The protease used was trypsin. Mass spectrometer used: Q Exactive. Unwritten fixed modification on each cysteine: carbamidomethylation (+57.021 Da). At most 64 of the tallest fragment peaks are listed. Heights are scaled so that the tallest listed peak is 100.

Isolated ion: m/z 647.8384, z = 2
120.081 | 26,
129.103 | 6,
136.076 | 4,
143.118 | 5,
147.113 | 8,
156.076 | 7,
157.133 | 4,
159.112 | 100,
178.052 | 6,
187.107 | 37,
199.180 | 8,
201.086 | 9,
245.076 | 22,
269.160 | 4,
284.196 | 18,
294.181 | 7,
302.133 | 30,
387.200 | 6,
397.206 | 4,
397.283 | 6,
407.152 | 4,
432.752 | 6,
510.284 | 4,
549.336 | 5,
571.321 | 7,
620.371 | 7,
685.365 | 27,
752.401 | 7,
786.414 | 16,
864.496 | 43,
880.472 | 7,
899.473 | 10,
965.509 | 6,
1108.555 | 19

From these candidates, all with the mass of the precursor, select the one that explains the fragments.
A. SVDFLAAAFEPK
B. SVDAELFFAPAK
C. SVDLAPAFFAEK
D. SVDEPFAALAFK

Best fit: D
Matched b and y fragment ions: 4 for A, 4 for B, 5 for C and 9 for D.

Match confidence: 99%
Fragment annotation: 147.11 is y(1) | 294.18 is y(2) | 549.34 is y(5) | 620.37 is y(6) | 864.50 is y(8) | 432.75 is y(8)^2+ | 1108.56 is y(10) | 187.11 is b(2) | 302.13 is b(3) | 129.10 is y(1)-H2O | 159.11 is a(2) | 245.08 is int(DE) | 387.20 is int(PFAA) | 571.32 is int(PFAALA) | 120.08 is imm F